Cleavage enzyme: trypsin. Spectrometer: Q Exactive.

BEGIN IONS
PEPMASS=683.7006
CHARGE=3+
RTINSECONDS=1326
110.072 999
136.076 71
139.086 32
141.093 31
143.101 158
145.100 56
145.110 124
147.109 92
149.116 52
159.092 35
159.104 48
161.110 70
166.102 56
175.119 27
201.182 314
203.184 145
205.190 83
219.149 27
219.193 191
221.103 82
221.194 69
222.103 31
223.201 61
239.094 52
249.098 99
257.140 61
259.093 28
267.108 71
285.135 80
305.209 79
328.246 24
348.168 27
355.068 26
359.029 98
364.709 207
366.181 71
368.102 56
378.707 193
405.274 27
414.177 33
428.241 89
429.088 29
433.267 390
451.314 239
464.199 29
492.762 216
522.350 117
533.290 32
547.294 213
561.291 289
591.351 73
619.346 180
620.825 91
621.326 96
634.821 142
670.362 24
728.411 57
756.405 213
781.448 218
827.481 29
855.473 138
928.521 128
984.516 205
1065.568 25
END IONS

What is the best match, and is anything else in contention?
[+304.2054]-QWHVEHFVC[+57.0215]AK[+304.2054], near certain, 99%

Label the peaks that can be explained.
ion	m/z
Imm-H	110.072
b1	433.267
b6²⁺	561.291
y1	451.314
y4	781.448
b5²⁺	492.762
b3	756.405
b5	984.516
b3²⁺	378.707
b2	619.346
b7²⁺	634.821
b4	855.473
y5	928.521
y2	522.350
internal EH-H2O	249.098
b4²⁺	428.241
internal HF	285.135
intact tag	305.209
a2	591.351
internal EH	267.108
internal HF-CO	257.140
a3	728.411
Imm-W	159.092
internal EHF	414.177
y6²⁺	533.290
a4	827.481
a1	405.274
y6	1065.568